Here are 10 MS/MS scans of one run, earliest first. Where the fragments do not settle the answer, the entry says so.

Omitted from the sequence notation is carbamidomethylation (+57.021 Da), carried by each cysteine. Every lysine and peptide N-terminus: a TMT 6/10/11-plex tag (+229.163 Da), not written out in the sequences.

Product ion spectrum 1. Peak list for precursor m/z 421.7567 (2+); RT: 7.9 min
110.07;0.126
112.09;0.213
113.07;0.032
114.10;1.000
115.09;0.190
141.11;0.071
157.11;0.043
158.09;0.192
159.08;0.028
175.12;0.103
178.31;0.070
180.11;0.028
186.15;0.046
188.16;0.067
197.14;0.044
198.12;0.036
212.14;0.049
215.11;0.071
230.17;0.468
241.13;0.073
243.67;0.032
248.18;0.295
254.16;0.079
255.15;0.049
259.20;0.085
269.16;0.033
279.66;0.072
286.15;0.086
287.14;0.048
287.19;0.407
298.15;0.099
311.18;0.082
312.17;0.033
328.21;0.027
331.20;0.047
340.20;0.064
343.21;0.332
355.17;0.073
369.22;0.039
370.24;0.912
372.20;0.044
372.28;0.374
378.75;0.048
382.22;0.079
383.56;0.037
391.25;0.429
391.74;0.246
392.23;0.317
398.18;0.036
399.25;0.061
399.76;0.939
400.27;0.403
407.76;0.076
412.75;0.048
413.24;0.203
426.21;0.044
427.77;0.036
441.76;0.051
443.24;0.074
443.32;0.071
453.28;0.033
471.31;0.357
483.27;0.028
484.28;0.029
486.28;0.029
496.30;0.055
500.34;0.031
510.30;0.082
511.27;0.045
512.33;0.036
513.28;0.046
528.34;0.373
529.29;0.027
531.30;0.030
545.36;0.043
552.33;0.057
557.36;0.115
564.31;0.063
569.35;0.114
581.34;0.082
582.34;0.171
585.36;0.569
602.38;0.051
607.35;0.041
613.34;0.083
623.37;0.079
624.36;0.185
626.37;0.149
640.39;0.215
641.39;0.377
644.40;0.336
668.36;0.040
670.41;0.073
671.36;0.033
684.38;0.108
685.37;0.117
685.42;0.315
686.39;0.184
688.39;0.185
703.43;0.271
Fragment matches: no assignments
What it could be: unidentified

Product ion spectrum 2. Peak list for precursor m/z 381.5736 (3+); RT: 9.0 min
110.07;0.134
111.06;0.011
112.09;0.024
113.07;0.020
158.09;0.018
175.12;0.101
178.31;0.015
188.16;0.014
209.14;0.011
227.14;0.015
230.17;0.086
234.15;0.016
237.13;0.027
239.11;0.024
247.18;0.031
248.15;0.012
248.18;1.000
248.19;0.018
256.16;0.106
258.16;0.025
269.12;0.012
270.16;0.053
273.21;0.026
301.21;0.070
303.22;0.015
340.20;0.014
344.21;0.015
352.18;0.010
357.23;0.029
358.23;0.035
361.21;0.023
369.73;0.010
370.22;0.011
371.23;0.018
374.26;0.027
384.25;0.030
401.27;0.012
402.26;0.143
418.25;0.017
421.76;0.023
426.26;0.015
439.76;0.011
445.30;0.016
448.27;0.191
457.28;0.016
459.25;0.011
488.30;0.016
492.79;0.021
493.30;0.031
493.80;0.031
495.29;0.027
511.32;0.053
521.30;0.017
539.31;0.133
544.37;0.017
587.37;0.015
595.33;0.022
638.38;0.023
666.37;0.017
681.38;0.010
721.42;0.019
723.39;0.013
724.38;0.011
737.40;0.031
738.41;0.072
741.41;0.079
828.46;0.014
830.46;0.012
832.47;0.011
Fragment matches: no assignments
What it could be: unknown

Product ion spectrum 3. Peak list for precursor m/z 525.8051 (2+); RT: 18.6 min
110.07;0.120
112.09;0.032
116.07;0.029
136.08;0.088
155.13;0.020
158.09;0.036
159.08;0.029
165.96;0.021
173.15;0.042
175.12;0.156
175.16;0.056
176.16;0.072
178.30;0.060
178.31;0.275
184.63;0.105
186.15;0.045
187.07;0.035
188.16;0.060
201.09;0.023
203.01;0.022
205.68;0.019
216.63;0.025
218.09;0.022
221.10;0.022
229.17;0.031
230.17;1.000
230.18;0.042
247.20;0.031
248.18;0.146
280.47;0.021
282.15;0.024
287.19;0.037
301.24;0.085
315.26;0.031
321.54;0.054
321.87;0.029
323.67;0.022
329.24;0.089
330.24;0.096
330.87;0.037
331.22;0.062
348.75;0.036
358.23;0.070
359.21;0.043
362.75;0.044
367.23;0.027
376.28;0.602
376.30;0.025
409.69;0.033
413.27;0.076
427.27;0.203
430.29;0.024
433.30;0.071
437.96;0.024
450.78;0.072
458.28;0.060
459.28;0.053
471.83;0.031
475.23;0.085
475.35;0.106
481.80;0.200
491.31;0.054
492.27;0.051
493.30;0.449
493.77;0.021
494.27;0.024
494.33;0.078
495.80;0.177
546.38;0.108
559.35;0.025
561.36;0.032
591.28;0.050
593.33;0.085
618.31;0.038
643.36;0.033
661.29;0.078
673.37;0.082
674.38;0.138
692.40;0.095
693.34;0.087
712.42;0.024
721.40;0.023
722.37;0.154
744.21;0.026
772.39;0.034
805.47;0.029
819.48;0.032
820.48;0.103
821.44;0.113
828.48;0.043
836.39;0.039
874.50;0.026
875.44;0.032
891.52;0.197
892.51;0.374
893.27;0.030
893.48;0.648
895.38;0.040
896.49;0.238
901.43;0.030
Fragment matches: no assignments
What it could be: no reliable match

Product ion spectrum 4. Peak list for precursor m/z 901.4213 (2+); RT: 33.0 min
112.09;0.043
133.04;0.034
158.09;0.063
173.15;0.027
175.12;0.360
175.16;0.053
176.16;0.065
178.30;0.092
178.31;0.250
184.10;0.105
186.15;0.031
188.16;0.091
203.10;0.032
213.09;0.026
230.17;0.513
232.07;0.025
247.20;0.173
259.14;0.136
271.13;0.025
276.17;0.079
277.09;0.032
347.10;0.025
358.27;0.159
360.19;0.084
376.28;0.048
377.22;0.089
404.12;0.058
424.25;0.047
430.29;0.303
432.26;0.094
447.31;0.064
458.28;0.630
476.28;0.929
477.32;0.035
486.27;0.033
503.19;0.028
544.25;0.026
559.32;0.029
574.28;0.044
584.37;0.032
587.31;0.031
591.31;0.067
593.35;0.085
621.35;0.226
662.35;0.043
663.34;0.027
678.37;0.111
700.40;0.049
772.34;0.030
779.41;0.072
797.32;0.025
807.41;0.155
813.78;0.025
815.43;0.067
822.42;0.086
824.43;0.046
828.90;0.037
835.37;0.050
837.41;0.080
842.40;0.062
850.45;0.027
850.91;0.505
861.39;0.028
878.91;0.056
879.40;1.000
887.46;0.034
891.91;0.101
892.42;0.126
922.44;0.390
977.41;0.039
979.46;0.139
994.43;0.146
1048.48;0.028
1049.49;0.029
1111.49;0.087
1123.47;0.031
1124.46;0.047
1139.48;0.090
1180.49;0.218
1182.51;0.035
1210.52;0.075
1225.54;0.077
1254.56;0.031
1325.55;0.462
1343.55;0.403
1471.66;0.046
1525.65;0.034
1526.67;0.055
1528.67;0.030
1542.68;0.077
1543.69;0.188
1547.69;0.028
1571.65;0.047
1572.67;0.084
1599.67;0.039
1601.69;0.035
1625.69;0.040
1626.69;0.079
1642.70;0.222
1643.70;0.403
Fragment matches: no assignments
What it could be: none found

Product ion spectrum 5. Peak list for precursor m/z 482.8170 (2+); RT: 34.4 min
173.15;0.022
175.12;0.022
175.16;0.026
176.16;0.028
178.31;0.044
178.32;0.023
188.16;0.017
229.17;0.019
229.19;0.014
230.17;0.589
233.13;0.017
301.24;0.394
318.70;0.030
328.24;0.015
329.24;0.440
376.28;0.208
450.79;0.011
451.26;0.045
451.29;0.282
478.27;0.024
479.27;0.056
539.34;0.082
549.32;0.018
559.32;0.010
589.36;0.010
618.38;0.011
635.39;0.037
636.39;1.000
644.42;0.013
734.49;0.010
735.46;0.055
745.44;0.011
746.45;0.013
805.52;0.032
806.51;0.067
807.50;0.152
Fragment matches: no assignments
What it could be: none found

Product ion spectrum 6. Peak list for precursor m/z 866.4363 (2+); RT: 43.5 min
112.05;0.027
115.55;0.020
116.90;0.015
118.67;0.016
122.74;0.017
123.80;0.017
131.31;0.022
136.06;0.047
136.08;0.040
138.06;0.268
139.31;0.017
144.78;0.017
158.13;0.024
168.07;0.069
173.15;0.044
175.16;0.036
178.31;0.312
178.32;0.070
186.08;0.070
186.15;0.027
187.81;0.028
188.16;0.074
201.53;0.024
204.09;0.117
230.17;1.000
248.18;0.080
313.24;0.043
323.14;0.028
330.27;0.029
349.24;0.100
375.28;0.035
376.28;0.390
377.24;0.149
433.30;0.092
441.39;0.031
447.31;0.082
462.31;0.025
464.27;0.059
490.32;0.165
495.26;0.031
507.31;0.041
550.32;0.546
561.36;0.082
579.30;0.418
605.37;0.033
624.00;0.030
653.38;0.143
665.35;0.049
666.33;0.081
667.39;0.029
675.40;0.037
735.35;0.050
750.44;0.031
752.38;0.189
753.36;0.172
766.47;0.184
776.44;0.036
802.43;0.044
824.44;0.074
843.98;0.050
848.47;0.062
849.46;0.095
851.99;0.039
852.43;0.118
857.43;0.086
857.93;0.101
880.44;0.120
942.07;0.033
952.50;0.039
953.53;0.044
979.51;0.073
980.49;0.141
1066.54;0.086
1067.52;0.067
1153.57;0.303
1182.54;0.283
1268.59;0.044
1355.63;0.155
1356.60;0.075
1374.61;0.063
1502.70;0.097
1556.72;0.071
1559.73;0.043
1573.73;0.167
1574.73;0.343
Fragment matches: no assignments
What it could be: no confident match

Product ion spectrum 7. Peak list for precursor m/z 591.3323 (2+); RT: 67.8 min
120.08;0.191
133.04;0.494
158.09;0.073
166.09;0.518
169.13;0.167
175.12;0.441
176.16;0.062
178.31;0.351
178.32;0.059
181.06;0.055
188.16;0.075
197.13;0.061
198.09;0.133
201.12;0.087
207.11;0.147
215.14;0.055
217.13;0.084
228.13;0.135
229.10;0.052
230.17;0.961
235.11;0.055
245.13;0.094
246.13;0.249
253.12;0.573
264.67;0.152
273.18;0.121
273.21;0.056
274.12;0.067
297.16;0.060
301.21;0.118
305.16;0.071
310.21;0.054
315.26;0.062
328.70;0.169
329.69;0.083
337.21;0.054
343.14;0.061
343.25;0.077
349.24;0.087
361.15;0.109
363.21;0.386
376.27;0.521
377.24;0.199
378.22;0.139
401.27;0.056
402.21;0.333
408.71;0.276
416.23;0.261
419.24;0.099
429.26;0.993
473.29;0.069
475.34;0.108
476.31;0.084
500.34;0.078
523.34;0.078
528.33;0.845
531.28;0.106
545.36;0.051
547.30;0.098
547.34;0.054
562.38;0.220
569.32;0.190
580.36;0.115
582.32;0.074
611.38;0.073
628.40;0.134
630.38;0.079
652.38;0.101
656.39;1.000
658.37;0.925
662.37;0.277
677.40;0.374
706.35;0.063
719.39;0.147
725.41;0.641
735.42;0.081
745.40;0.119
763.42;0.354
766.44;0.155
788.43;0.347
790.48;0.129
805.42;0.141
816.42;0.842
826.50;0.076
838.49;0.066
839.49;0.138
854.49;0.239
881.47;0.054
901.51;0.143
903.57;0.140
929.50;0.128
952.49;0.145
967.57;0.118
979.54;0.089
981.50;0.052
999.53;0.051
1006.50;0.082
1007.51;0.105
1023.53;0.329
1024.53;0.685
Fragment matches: 120.08: imm. F, 158.09: y1-NH3, 175.12: y1, 230.17: intact tag, 305.16: y2-NH3, 349.24: a1, 377.24: b1, 402.21: y3-NH3, 419.24: y3, 476.31: b2, 582.32: precursor-H2O++, 662.37: b4, 706.35: y6, 735.42: a5, 745.40: b5-H2O, 763.42: b5, 805.42: y7
What it could be:
* FVDATPFR (confidence 0.65)
* anything else (confidence 0.35)

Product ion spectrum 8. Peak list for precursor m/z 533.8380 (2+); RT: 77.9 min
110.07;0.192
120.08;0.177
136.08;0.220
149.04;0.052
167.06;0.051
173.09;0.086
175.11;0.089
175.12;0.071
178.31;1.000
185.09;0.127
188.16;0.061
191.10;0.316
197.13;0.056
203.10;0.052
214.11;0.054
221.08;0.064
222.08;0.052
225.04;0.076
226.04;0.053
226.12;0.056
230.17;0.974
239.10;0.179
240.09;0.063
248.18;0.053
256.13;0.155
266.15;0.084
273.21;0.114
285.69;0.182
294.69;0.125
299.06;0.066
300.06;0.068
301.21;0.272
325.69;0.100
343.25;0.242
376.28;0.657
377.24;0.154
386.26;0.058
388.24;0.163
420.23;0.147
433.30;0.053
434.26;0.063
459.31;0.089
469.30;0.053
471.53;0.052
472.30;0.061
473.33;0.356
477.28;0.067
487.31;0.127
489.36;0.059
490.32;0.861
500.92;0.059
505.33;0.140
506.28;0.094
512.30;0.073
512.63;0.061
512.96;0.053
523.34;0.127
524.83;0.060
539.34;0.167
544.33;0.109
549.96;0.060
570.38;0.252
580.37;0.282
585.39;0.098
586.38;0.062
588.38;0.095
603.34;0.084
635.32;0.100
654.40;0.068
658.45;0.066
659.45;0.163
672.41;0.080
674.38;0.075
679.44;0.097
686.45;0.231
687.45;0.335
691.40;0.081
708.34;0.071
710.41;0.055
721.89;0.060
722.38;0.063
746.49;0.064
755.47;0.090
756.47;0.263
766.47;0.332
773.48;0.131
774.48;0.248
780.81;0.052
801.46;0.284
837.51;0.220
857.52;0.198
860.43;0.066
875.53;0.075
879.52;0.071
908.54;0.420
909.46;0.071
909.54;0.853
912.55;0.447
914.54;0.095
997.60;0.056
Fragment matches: no assignments
What it could be: unassigned

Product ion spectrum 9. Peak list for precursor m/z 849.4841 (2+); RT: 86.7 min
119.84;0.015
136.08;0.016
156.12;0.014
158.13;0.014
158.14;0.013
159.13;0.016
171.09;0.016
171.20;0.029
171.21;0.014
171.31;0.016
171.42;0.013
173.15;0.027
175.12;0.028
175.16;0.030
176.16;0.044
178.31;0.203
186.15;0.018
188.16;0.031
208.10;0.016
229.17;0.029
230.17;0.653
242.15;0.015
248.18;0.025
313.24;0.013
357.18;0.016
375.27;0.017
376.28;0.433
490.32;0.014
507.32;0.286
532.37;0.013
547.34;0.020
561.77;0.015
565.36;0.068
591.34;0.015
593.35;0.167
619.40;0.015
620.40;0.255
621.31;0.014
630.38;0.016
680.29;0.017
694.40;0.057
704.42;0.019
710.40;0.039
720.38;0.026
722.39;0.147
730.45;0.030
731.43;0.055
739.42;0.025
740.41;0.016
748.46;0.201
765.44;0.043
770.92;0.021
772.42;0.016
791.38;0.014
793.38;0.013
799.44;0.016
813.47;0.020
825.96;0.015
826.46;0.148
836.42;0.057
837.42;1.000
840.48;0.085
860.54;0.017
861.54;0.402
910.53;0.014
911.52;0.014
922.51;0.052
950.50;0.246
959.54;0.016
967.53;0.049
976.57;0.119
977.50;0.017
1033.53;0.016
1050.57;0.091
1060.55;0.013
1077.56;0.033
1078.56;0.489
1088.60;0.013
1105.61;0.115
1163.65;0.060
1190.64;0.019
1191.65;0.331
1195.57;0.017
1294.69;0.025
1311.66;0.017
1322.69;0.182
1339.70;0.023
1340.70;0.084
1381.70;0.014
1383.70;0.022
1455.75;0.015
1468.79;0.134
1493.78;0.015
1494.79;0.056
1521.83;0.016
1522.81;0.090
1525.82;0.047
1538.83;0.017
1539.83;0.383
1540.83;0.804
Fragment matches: 136.08: imm. Y, 230.17: intact tag, 242.15: int IQ, 357.18: int DIQ, 376.28: y1, 565.36: a3, 593.35: b3, 620.40: y3, 694.40: a4, 722.39: b4, 730.45: y4-H2O, 731.43: y4-NH3, 748.46: y4, 837.42: b5, 840.48: precursor-H2O++, 861.54: y5, 922.51: a6, 950.50: b6, 959.54: y6-NH3, 976.57: y6, 1050.57: a7, 1060.55: b7-H2O, 1078.56: b7, 1105.61: y7, 1294.69: a9, 1322.69: b9
What it could be:
* ISYEDIQMLK (confidence 0.30)
* ISYEIDQLMK (confidence 0.10)
* ISYEIDQMLK (confidence 0.05)
* anything else (confidence 0.55)
The peaks leave doubt about the order of one residue pair.

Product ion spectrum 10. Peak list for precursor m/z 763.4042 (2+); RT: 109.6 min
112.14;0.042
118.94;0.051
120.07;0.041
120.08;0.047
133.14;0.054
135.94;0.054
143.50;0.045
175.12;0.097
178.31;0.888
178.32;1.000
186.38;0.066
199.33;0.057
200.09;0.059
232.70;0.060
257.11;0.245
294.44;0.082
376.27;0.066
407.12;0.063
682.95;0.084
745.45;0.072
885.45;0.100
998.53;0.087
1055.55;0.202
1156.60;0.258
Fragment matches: no assignments
What it could be: none found

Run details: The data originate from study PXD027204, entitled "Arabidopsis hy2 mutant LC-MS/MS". Material from Arabidopsis thaliana was analysed. The sample: strain: Col-4; material: seedlings; genotype: wild type; medium: half-strength Murashige and Skoog, 1% sucrose, agar; fraction: 5. Proteins were cut into peptides with trypsin. How were the spectra acquired? On Orbitrap Fusion Lumos, using HCD.